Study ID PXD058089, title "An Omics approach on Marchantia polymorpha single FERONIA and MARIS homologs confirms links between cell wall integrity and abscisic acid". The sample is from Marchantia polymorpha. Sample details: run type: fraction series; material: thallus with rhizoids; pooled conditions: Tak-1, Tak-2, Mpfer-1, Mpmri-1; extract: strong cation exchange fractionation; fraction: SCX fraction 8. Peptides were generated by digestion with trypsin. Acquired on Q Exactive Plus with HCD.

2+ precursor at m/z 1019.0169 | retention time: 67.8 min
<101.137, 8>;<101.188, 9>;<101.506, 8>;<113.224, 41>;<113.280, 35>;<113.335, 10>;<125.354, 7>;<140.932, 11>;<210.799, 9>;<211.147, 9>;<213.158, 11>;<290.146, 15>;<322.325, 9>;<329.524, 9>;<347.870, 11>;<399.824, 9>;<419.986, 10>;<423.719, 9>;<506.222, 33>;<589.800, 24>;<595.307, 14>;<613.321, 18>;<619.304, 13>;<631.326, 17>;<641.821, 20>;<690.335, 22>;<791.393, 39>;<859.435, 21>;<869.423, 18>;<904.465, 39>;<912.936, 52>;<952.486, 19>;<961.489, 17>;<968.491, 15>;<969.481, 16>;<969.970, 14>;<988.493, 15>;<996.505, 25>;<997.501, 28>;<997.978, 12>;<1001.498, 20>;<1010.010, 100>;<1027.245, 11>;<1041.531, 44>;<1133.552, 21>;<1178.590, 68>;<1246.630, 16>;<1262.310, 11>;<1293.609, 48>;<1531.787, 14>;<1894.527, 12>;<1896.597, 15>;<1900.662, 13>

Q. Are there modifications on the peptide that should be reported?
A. No reportable modification.

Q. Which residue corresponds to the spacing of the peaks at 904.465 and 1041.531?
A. Gap 137.066: histidine (H), residue mass 137.059.

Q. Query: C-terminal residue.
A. D (aspartate).

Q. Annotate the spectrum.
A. 290.146 (y2), 506.222 (y4), 619.304 (y5), 690.335 (y6), 791.393 (y7), 904.465 (y8), 1041.531 (y9), 1178.590 (y10), 589.800 (y10^2+), 1293.609 (y11), 869.423 (y15^2+), 912.936 (y16^2+), 969.481 (y17^2+), 213.158 (b2), 631.326 (b6), 859.435 (b8), 996.505 (b9), 1133.552 (b10), 1246.630 (b11), 1531.787 (b14), 952.486 (b17^2+), 613.321 (b6-H2O), 1010.010 (precursor-H2O^2+), 997.501 (b9 iso1)

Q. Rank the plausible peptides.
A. VLSTTEIDHHLTAISERD (confident, 99%)